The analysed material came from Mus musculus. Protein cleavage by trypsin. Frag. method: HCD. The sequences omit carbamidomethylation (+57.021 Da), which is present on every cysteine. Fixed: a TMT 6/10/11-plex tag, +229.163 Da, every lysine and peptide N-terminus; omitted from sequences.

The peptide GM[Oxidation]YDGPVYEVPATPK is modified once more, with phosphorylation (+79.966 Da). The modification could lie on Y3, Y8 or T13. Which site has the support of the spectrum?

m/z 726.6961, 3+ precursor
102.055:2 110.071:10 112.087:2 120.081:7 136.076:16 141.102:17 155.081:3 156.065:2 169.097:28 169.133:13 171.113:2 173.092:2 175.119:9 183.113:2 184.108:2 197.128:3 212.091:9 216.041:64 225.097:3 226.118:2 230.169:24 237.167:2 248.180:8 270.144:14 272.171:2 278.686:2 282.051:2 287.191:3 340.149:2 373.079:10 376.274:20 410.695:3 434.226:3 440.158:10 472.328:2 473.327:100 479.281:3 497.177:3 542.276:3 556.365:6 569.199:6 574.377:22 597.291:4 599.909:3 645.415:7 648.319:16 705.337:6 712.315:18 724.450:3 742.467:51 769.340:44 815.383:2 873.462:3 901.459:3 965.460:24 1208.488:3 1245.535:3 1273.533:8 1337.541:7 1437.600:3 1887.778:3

The site is Y8, and the peptide is written GM[Oxidation]YDGPVY[Phospho]EVPATPK. Agreement with b4 at 712.315, b5 at 769.340 and b7 at 965.460 is found for Y8 but not for Y3. The ion evidence from y3 at 574.377, y4 at 645.415 and y5 at 742.467 matches a modified Y8 and not a modification on T13.

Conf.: 0.99
Fragment ions: 102.055 (imm(E)), 136.076 (imm(Y)), 141.102 (int PA-CO), 155.081 (int GP), 169.097 (int PA), 169.133 (int PV-CO), 173.092 (int AT), 197.128 (int PV), 216.041 (imm(Y(ph))), 230.169 (intact tag), 237.167 (y2++), 270.144 (int PAT), 278.686 (y3-H2O++), 287.191 (b1), 373.079 (int Y[Phospho]E), 376.274 (y1), 434.226 (b2), 440.158 (int PVY[Phospho]), 473.327 (y2), 497.177 (int GPVY[Phospho]), 556.365 (y3-H2O), 569.199 (int PVY[Phospho]E), 574.377 (y3), 597.291 (b3), 645.415 (y4), 648.319 (y9-NH3++), 705.337 (b5-CH4SO), 712.315 (b4), 724.450 (y5-H2O), 742.467 (y5), 769.340 (b5), 901.459 (b7-CH4SO), 965.460 (b7), 1208.488 (b8), 1273.533 (b9-CH4SO), 1337.541 (b9)